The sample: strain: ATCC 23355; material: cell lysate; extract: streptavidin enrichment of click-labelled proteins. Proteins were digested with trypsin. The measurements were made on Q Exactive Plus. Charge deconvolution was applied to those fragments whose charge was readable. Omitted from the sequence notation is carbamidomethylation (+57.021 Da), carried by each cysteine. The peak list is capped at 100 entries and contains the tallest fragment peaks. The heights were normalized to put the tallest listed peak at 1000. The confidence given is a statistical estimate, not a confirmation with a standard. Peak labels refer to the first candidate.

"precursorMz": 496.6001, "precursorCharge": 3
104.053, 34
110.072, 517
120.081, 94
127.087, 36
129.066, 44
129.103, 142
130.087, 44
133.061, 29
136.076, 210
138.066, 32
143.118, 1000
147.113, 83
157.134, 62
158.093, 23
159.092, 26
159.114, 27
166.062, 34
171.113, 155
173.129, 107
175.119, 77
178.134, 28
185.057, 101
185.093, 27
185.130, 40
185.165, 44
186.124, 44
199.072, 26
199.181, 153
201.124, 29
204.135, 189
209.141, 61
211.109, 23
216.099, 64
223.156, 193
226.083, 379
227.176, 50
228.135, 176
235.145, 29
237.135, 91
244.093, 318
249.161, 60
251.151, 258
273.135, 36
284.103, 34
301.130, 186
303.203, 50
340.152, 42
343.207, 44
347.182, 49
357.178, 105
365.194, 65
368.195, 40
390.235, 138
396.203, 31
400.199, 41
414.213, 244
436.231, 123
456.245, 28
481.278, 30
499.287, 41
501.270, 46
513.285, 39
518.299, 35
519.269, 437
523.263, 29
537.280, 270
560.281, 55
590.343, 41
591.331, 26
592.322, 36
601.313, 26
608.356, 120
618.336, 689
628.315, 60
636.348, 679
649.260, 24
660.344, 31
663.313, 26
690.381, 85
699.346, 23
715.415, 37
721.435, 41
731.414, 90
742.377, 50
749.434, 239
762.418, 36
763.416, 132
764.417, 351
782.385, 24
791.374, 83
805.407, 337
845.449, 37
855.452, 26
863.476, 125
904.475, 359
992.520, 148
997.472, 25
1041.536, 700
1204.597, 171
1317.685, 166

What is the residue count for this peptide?
14 residues.

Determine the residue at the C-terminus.
Lysine (K)

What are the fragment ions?
y1 147.113 | y2 204.135 | y3 303.203 | y4 390.235 | y5 518.299 | y7 690.381 | y8 805.407 | y9 904.475 | y10 1041.536 | y11 1204.597 | y12 1317.685 | b2 171.113 | y1-H2O 129.103 | y1-NH3 130.087 | y2-H2O 186.124 | y5-NH3 501.270 | a2 143.118 | internal-YHV 400.199 | internal-IYH 414.213 | internal-IYHV 513.285 | imm H 110.072 | imm Y 136.076

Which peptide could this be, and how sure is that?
{"GIIYHVDATQSVGK": "99%"}

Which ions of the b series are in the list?
b2.